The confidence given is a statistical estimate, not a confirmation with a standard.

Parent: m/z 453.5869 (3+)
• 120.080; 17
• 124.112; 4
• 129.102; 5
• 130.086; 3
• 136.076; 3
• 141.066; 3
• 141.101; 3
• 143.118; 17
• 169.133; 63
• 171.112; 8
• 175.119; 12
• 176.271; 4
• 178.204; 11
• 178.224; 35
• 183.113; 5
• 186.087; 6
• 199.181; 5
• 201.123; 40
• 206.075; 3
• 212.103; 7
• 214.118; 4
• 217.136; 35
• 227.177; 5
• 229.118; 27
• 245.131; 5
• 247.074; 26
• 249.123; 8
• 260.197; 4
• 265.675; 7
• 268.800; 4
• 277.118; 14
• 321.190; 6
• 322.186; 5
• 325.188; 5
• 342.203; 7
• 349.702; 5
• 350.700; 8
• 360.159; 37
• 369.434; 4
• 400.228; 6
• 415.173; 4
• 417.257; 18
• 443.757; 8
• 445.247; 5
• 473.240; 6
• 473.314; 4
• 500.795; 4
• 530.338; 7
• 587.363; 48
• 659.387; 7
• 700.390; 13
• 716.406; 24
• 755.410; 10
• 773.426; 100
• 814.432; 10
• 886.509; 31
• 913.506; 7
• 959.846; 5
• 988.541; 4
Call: LMDLLGEGLK(gg)R [secure]
Mods: a diglycine remnant of ubiquitin on K10; Elemental formula: C58H103N17O18S; Monoisotopic mass: 1357.7388 Da; Mass error: +0.1 ppm; Intensity explained: 63%; Precursor neutral mass: 1357.739 Da; Residues whose order the peaks leave open: L1-M2
Peak identities: 143.12 -> int(LG-CO), 171.11 -> int(LG), 175.12 -> y(1), 199.18 -> int(LL-CO), 201.12 -> int(DL-CO), 217.14 -> a(2), 227.18 -> int(LL), 229.12 -> int(DL), 245.13 -> b(2), 247.07 -> int(MD), 265.68 -> y(3)(2+), 342.20 -> int(DLL), 349.70 -> y(5)-H2O(2+), 360.16 -> b(3), 400.23 -> y(2)-NH3, 417.26 -> y(2), 443.76 -> y(7)(2+), 445.25 -> a(4), 473.24 -> b(4), 530.34 -> y(3), 587.36 -> y(4), 716.41 -> y(5), 755.41 -> y(6)-H2O, 773.43 -> y(6), 886.51 -> y(7)

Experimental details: In terms of species, the sample is from Homo sapiens. Sample conditions: strain: HEK293T; material: cells; genotype: mysterin RZ finger mutant (H4509A) overexpression; extract: K-ε-GG ubiquitin remnant peptide enrichment. Digestion: trypsin. Setup: Orbitrap Fusion Lumos, HCD.